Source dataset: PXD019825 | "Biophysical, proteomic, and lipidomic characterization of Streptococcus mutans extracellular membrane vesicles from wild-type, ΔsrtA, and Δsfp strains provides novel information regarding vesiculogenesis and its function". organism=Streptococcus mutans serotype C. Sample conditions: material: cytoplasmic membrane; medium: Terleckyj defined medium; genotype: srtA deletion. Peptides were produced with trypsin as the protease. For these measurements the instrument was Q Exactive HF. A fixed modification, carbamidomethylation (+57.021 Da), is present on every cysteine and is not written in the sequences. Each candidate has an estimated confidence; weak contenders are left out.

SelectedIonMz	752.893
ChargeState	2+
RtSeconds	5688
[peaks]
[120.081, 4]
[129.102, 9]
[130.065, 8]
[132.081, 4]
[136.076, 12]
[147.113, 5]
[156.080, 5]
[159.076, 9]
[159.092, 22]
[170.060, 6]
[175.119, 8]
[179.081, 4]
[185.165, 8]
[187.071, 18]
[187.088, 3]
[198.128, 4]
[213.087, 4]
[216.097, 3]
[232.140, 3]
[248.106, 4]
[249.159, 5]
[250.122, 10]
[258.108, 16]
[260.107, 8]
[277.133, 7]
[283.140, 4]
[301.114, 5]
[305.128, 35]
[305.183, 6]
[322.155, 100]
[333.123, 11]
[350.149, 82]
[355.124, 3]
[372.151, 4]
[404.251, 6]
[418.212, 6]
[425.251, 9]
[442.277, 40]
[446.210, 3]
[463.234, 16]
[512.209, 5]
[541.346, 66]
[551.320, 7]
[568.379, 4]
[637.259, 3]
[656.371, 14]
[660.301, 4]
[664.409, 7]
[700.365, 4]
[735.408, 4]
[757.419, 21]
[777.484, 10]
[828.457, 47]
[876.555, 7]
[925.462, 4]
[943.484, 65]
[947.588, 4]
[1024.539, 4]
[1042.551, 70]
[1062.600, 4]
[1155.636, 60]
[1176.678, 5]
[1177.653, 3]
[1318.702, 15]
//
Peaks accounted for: 175.119: y1 +R; 232.140: y2 +G; 442.277: y4 +PL; 541.346: y5 +V; 656.371: y6 +D; 757.419: y7 +T; 828.457: y8 +A; 943.484: y9 +D; 1042.551: y10 +V; 1155.636: y11 +I; 1318.702: y12 +Y; 350.149: b2 +WY; 463.234: b3 +I; 425.251: y4-NH3; 1024.539: y10-H2O; 322.155: a2; 159.076: internal DA-CO; 187.071: internal DA; 136.076: immonium Y; 159.092: immonium W
Peptide call: WYIVDATDVPLGR (prob. 0.99)
Modifications: none | Formula: C70H105N17O20 | Calculated mass: 1503.7722 Da | Explained intensity: 71% | Backbone bonds with an ion: 11 of 12 | Protein match: Large ribosomal subunit protein uL13 (rplM, A0AAX1K2P0) | Protein's organism: Streptococcus mutans | Precursor neutral mass: 1503.771 Da | Order not fixed by the main ion series: P10-L11